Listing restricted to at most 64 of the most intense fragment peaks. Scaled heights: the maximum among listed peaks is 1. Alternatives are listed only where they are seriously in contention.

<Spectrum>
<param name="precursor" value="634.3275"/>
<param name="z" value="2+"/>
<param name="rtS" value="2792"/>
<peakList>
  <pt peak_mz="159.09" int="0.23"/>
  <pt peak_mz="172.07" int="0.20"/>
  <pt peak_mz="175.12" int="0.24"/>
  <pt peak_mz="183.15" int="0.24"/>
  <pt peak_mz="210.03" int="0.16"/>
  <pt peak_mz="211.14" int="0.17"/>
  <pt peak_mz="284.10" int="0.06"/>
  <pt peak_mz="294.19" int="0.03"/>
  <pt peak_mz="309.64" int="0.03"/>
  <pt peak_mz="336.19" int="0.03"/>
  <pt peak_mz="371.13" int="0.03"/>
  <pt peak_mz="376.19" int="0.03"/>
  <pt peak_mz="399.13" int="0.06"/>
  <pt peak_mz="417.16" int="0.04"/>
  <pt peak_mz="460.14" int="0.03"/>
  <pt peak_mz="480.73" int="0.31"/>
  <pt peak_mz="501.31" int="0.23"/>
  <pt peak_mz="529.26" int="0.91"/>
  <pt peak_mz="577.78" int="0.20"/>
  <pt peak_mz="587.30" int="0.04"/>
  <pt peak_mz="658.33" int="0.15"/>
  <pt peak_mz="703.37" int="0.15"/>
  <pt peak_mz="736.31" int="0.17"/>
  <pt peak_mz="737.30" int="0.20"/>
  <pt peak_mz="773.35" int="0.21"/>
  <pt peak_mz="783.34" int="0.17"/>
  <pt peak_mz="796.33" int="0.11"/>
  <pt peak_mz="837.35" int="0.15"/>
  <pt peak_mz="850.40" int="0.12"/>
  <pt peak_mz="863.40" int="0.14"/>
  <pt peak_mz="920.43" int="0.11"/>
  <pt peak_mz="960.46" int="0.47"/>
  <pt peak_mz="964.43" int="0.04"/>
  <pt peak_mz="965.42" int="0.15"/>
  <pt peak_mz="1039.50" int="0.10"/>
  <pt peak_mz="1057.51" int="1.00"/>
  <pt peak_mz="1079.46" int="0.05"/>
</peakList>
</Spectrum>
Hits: {"LPPPC[+57.0215]SDNIVR": "99%"}
PTMs: carbamidomethylation on C5 | Theoretical neutral mass: 1266.6391 Da | Error: +1.1 ppm | Share of listed intensity explained: 62% | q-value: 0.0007 | Source protein: von Willebrand factor (vwf, A0ABM3CDC4) | Protein's organism: Salmo salar | Neutral mass: 1266.640 Da | Residues whose order the peaks leave open: S6-D7, N8-V10
Annotation: 175.12 = y1+ | 501.31 = y4+ | 703.37 = y6+ | 863.40 = y7+ | 960.46 = y8+ | 480.73 = y8++ | 1057.51 = y9+ | 529.26 = y9++ | 577.78 = y10++ | 211.14 = b2+ | 1039.50 = y9-H2O+ | 183.15 = a2+

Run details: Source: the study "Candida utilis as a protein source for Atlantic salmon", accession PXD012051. Material from Salmo salar was analysed. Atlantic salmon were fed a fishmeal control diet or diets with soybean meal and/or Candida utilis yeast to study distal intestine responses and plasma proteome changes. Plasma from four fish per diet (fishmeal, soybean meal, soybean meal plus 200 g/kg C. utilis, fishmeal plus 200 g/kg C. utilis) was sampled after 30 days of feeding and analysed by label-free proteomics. Sample conditions: material: blood plasma. The proteins were cleaved with trypsin. Recorded on Q Exactive.